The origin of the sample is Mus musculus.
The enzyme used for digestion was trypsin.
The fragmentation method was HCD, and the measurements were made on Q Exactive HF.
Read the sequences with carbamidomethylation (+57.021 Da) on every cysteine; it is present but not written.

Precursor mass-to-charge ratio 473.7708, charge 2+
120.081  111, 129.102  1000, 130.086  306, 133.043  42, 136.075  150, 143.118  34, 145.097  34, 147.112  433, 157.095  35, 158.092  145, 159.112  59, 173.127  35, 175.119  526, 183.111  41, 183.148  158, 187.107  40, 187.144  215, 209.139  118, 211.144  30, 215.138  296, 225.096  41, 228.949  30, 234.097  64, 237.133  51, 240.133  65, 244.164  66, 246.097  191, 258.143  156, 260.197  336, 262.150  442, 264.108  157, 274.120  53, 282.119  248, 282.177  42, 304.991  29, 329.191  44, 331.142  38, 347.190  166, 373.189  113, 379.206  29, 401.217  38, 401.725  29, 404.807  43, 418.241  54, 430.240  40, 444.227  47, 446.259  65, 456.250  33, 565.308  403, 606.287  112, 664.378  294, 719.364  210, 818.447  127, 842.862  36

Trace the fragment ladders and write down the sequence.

The precursor ion at m/z 473.7708 carries charge 2+, so its neutral mass is 945.527 Da.

Take water plus a proton (19.018) as the start and read the y series from the C-terminus:
y1 147.112: +128.094 = K
y3 347.190: +200.078 = a gap that could be A + E
y4 446.259: +99.069 = V
y5 606.287: +160.028 = C(+57.02)
y6 719.364: +113.077 = L/I
y7 818.447: +99.083 = V
The last y ion falls 128.09 short of MH+, which corresponds to K

Putting the steps together: KVLCV{200.078}K. This is not a full sequence. Any L could be I.

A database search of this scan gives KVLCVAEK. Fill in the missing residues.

200.078 = AE (calculated 200.080)
Whole peptide: calculated 945.532 Da, measured 945.527.

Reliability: 99%
Peak annotations: 129.102 [y1-18], 130.086 [y1-17], 133.043 [imm. C(cam)], 147.112 [y1], 211.144 [b2-17], 258.143 [y2-18], 331.142 [internal CVA], 347.190 [y3], 373.189 [internal VLC], 401.217 [y7-17^2+], 444.227 [internal LCVA], 446.259 [y4], 606.287 [y5], 719.364 [y6], 818.447 [y7]